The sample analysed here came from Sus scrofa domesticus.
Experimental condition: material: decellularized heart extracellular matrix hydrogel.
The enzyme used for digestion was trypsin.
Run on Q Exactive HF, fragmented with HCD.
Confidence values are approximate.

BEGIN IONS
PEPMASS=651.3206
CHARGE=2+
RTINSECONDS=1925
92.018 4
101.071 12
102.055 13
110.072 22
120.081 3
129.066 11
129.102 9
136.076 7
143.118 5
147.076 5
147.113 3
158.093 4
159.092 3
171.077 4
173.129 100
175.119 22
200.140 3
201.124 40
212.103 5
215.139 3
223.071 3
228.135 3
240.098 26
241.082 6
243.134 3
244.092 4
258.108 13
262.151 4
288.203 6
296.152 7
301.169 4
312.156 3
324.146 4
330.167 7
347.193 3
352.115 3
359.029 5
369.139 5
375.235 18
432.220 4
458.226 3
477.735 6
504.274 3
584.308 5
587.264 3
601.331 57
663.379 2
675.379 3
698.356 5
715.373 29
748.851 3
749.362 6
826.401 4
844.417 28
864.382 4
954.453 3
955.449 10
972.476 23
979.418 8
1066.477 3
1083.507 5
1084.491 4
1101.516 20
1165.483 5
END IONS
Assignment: SLEQENPESLR
Conf.: high
Could also be: none
Modifications: none
Molecular formula: C53H88N16O22
Matched intensity: 75%
Bond coverage: 9 of 10
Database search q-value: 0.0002
Precursor neutral mass: 1300.627 Da
Order not fixed by the main ion series: S1-L2
Ion assignments: immonium Q 101.071, immonium E 102.055, y1-NH3 158.093, a2 173.129, y1 175.119, b2 201.124, NP internal 212.103, LE-CO internal 215.139, EQ-H2O internal 240.098, LE internal 243.134, EN internal 244.092, EQ internal 258.108, y2 288.203, y5^2 301.169, b3-H2O 312.156, b3 330.167, y3 375.235, b4 458.226, y8-H2O^2 477.735, y4 504.274, y5-NH3 584.308, b5 587.264, y5 601.331, y6 715.373, y7-H2O 826.401, y7 844.417, y8-NH3 955.449, y8 972.476, y9-H2O 1083.507, y9-NH3 1084.491, y9 1101.516